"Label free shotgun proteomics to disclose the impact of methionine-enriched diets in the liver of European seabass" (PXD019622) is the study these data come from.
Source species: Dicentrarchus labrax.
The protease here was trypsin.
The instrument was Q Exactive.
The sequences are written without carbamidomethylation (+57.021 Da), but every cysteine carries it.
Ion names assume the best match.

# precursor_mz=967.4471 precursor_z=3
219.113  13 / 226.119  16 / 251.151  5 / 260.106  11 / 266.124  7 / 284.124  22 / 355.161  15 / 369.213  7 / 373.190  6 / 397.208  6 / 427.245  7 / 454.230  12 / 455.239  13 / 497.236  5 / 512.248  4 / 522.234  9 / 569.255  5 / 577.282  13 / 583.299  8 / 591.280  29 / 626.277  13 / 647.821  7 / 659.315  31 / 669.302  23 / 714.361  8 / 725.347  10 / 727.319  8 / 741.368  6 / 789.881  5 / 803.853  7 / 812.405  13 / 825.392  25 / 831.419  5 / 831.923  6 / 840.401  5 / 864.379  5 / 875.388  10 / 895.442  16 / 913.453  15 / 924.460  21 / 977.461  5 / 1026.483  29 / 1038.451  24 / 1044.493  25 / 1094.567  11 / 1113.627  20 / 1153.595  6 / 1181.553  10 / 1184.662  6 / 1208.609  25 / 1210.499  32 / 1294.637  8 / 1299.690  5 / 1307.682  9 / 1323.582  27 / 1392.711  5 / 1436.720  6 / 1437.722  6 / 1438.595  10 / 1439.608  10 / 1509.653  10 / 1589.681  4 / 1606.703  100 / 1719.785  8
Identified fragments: y4+ (512.248) | y5+ (659.315) | y7+ (875.388) | y8+ (1038.451) | y10+ (1210.499) | y11+ (1323.582) | y13+ (1509.653) | y14+ (1606.703) | y14++ (803.853) | y15+ (1719.785) | b2+ (219.113) | b4+ (455.239) | b5+ (583.299) | b7+ (741.368) | b8+ (812.405) | b9+ (913.453) | b10+ (1044.493) | b11+ (1181.553) | b11++ (591.280) | b12+ (1294.637) | b12++ (647.821) | y14-NH3+ (1589.681) | b9-H2O+ (895.442) | b10-H2O+ (1026.483) | a4+ (427.245) | int. HL (251.151) | int. HQ (266.124) | int. PAD (284.124) | int. LPAD (397.208) | int. PADIG (454.230) | int. PADIGD (569.255)
Match: AFVHQSAATMHLPADIGDYTDFYSSR
Posterior probability: 0.99
Molecular formula: C129H186N34O41S; Theoretical neutral mass: 2899.3235 Da; Bond coverage: 16 of 25; Taxon: Dicentrarchus labrax; Residues the ladder does not order: A1-F2, V3-H4, S6-A7, A14-D15, G17-D18, T20-D21, Y23-R26